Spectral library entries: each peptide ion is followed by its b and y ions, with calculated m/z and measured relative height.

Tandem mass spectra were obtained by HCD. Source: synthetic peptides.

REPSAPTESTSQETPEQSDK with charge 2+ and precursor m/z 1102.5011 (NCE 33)
147.1128:3 [y1]
262.1397:6 [y2]
286.1510:22 [b2]
349.1718:31 [y3]
470.2358:5 [b4]
477.2303:18 [y4]
541.2729:26 [b5]
703.3257:100 [y6]
804.3734:27 [y7]
868.4159:16 [b8]
933.4160:4 [y8]
955.4479:5 [b9]
1056.4956:6 [b10]
1143.5277:5 [b11]
1148.5066:3 [y10]
1249.5543:4 [y11]
1271.5862:13 [b12]
1336.5863:5 [y12]
1400.6288:23 [b13]
1501.6765:43 [b14]

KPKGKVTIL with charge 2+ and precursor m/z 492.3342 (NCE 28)
132.1019:11 [y1]
226.1550:24 [b2]
245.1860:16 [y2]
354.2500:4 [b3]
370.2449:11 [b7++]
426.7869:100 [b8++]
428.2867:30 [y8++]
630.4185:12 [y6]
638.4348:21 [b6]
739.4825:20 [b7]
758.5134:24 [y7]
852.5665:5 [b8]
855.5662:51 [y8]

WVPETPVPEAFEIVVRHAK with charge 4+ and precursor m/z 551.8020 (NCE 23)
147.1128:3 [y1]
286.1550:6 [b2]
465.9296:52 [y12+++]
498.9524:1 [y13+++]
531.3033:1 [y14+++]
549.8246:1 [y9++]
585.3431:5 [y10++]
613.2980:13 [b5]
640.3510:20 [y17+++]
649.8644:6 [y11++]
698.3908:100 [y12++]
710.3508:9 [b6]
747.9250:1 [y13++]
796.4514:3 [y14++]
809.4192:6 [b7]
846.9752:2 [y15++]

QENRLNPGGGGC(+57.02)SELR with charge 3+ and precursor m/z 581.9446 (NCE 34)
175.1190:55 [y1]
258.1085:12 [b2]
288.2030:40 [y2]
378.1934:13 [b6++]
455.2305:12 [b8++]
495.2271:75 [y10++]
504.2776:34 [y4]
528.2525:14 [b4]
641.3365:14 [b5]
664.2940:13 [b13++]
664.3083:13 [y5]
721.3298:42 [y6]
743.8626:20 [y14++]
755.3795:64 [b6]
778.3512:44 [y7]
808.3839:30 [y15++]
835.3727:85 [y8]
892.3942:100 [y9]
989.4469:73 [y10]